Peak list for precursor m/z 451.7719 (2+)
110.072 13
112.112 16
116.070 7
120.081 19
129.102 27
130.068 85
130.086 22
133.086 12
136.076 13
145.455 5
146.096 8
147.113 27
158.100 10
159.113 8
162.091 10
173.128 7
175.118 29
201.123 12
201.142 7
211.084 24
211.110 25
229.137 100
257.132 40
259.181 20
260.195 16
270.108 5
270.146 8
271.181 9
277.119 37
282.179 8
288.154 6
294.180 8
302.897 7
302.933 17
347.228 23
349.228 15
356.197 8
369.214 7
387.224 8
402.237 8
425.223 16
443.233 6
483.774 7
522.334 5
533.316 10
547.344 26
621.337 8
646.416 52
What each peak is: 147.113 [y1 +K], 260.195 [y2 +L], 347.228 [y3 +S], 547.344 [y5 +SI], 646.416 [y6 +V], 257.132 [b2 +[Delta:H(2)C(2)]-VM], 356.197 [b3 +V], 443.233 [b4 +S], 129.102 [y1-H2O], 130.086 [y1-NH3], 425.223 [b4-H2O], 229.137 [a2], 270.146 [int(SIS-H2O)], 288.154 [int(SIS)], 387.224 [int(VSIS)]
Possible identities:
1) [Delta:H(2)C(2)]-VMVSISLK (likely, 80%)

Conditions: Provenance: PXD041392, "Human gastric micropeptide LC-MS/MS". Derived from Homo sapiens. The sample: extract: 3-10 kDa ultrafiltration fraction. The protease here was trypsin. Mass spectrometer: Orbitrap Fusion Lumos. Fragmentation method: HCD.